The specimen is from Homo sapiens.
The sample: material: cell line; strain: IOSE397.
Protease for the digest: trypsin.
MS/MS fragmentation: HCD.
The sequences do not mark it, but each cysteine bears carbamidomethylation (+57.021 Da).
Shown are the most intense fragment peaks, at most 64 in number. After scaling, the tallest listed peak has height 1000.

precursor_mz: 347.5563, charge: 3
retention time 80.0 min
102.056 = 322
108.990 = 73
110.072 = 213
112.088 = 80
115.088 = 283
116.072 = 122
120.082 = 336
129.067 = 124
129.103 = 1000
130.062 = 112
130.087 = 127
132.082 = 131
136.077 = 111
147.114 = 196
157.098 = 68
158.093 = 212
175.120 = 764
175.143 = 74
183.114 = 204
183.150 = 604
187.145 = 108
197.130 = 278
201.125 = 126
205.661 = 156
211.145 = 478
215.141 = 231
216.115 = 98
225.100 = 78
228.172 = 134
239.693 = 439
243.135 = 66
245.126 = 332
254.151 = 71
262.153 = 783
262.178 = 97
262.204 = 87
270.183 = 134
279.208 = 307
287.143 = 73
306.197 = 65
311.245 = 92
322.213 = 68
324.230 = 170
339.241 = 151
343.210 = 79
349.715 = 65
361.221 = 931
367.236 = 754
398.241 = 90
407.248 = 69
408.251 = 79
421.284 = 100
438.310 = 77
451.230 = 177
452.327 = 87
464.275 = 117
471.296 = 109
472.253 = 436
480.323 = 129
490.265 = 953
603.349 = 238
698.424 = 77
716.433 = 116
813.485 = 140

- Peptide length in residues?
  Peptide length = 9 residues.

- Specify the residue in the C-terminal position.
  R (arginine).

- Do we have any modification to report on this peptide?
  Yes. Modification entry: deamidation on Q6.

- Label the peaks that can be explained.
  175.120 -> y(1) +R | 262.153 -> y(2) +S | 361.221 -> y(3) +V | 490.265 -> y(4) +Q(+0.98) | 603.349 -> y(5) +L | 716.433 -> y(6) +L | 813.485 -> y(7) +P | 407.248 -> y(7)^2 | 471.296 -> y(8)^2 +K | 228.172 -> b(2) +VK | 438.310 -> b(4) +PL | 158.093 -> y(1)-17 | 245.126 -> y(2)-17 | 343.210 -> y(3)-18 | 472.253 -> y(4)-18 | 698.424 -> y(6)-18 | 349.715 -> y(6)-18^2 | 398.241 -> y(7)-18^2 | 211.145 -> b(2)-17 | 421.284 -> b(4)-17 | 215.141 -> LQ(+0.98)-28 internal | 243.135 -> LQ(+0.98) internal | 324.230 -> PLL internal | 339.241 -> KPL internal | 452.327 -> KPLL internal | 112.088 -> immonium R-17

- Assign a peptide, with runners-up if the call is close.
  VKPLLQ(+0.98)VSR
How sure: 99%
Also possible: none in contention

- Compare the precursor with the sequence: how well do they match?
  The m/z should be 347.5536 in theory, so the error is +7.8 ppm.

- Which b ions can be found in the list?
  b2 and b4.

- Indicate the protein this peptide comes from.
  Myosin-9 (MYH9, P35579), residues 834 to 842.

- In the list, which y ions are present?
  y1, y2, y3, y4, y5, y6, y7 and y8.